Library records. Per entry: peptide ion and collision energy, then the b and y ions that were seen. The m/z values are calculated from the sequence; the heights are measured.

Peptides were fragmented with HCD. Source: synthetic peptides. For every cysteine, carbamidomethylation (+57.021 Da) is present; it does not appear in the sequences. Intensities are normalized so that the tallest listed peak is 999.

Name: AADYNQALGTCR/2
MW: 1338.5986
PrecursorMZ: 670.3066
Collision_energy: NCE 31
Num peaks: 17
143.081 230 b2
175.119 90 y1
258.108 579 b3
335.150 110 y2
421.172 50 b4
436.197 120 y3
493.219 999 y4
535.215 80 b5
606.303 789 y5
663.273 70 b6
677.340 939 y6
734.310 40 b7
805.398 490 y7
919.441 689 y8
1082.505 200 y9
1197.532 170 y10
1268.569 10 y11

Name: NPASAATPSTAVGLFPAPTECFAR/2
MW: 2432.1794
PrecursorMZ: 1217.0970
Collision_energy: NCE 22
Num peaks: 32
175.119 60 y1
212.103 40 b2
283.140 40 b3
370.172 90 b4
441.209 80 b5
512.246 360 b6
553.255 40 y4
613.294 939 b7
797.379 40 b9
880.398 280 y7
898.427 40 b10
910.954 60 y17^2
951.435 80 y8
961.477 40 y18^2
969.464 130 b11
1032.515 40 y20^2
1048.488 999 y9
1068.532 300 b12
1076.031 50 y21^2
1111.549 40 y22^2
1160.076 110 y23^2
1195.556 619 y10
1238.638 320 b14
1308.641 60 y11
1365.662 490 y12
1385.706 470 b15
1464.730 140 y13
1535.767 80 y14
1553.796 90 b17
1820.900 849 y17
1921.948 120 y18
1992.985 60 y19

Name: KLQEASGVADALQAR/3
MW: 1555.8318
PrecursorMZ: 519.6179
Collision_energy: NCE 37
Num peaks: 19
175.119 270 y1
242.186 30 b2
246.156 220 y2
370.245 90 b3
374.215 659 y3
487.299 719 y4
499.287 100 b4
558.336 999 y5
570.325 100 b5
657.357 50 b6
673.363 999 y6
714.378 769 b7
744.400 849 y7
813.446 340 b8
884.484 50 b9
900.490 20 y9
987.522 10 y10
999.511 120 b10
1070.548 50 b11

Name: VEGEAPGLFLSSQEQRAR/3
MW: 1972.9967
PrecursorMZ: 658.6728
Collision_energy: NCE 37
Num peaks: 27
175.119 120 y1
229.118 300 b2
246.156 50 y2
286.140 100 b3
415.182 20 b4
437.728 10 y7^2
481.244 40 y8^2
530.316 90 y4
537.786 50 y9^2
611.320 110 y10^2
659.358 30 y5
667.862 70 y11^2
696.373 190 y12^2
744.900 999 y13^2
780.418 470 y14^2
787.417 20 y6
844.939 60 y15^2
864.931 60 b16^2
873.450 769 y16^2
874.449 270 y7
937.971 190 y17^2
961.481 70 y8
1074.565 50 y9
1221.633 40 y10
1315.653 10 b13
1391.739 10 y12
1488.792 20 y13

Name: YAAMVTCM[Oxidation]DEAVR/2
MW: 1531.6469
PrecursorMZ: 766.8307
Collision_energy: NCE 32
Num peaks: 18
175.119 180 y1
235.108 749 b2
274.187 30 y2
306.145 999 b3
345.224 110 y3
437.185 40 b4
448.684 70 y7^2
474.267 240 y4
499.208 90 y8^2
548.742 40 y9^2
589.294 70 y5
736.329 100 y6
896.360 240 y7
997.408 949 y8
1096.476 450 y9
1227.517 160 y10
1298.554 130 y11
1369.591 30 y12

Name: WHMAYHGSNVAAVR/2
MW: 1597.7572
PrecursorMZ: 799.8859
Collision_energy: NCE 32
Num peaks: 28
175.119 190 y1
274.187 30 y2
324.146 999 b2
345.224 30 y3
416.262 60 y4
455.186 450 b3
455.746 120 y9^2
515.330 20 y5
526.223 180 b4
537.278 50 y10^2
572.797 40 y11^2
592.259 20 b10^2
627.777 20 b11^2
629.373 40 y6
638.317 230 y12^2
663.296 20 b12^2
689.286 120 b5
706.846 440 y13^2
716.405 80 y7
773.426 609 y8
826.345 60 b6
910.485 799 y9
1073.549 460 y10
1144.586 639 y11
1275.626 849 y12
1325.584 30 b12
1412.685 20 y13
1424.653 10 b13

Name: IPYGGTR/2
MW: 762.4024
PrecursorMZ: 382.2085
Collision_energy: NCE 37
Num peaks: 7
175.119 180 y1
211.144 30 b2
325.666 90 y6^2
333.188 40 y3
390.210 719 y4
553.273 999 y5
650.326 280 y6

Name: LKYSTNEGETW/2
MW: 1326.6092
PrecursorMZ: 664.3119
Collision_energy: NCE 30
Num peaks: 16
205.097 999 y1
242.186 220 b2
306.145 999 y2
405.250 100 b3
492.282 50 b4
511.743 10 b9^2
593.329 40 b5
607.770 60 y10^2
621.251 20 y5
707.372 50 b6
735.294 20 y6
836.415 130 b7
893.436 100 b8
1022.479 350 b9
1086.438 20 y9
1123.527 280 b10

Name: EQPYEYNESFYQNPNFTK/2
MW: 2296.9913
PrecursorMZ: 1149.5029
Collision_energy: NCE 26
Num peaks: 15
248.160 20 y2
258.108 100 b2
395.229 20 y3
606.325 210 y5
647.267 60 b5
720.367 160 y6
810.330 30 b6
848.426 60 y7
1011.489 170 y8
1020.952 999 y16^2
1158.558 30 y9
1245.590 150 y10
1374.632 70 y11
1488.675 70 y12
1651.739 80 y13